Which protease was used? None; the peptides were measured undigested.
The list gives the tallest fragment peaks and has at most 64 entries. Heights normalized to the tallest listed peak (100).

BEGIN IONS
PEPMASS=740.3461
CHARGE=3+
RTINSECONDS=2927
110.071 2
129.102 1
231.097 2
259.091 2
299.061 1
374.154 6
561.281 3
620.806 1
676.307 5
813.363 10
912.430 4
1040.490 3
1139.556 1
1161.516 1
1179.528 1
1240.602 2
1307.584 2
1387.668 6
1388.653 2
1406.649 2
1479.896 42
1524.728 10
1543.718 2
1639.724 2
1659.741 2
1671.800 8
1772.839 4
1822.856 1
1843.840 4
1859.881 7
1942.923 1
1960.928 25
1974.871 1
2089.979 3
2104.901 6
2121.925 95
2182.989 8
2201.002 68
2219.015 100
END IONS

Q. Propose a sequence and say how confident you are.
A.
#1 EETSTFHFTVQVHDMGTPR (0.99)

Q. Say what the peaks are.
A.
ion	m/z
immonium H	110.071
a2+	231.097
b2+	259.091
y5+	561.281
y11++	620.806
y6+	676.307
y7+	813.363
y8+	912.430
y9+	1040.490
y10+	1139.556
b10-H2O+	1161.516
b10+	1179.528
y11+	1240.602
b11+	1307.584
y12+	1387.668
b12-H2O+	1388.653
b12+	1406.649
y13+	1524.728
b13+	1543.718
y14+	1671.800
y15+	1772.839
y16+	1859.881
y17-H2O+	1942.923
y17+	1960.928
y18+	2089.979
p+	2219.015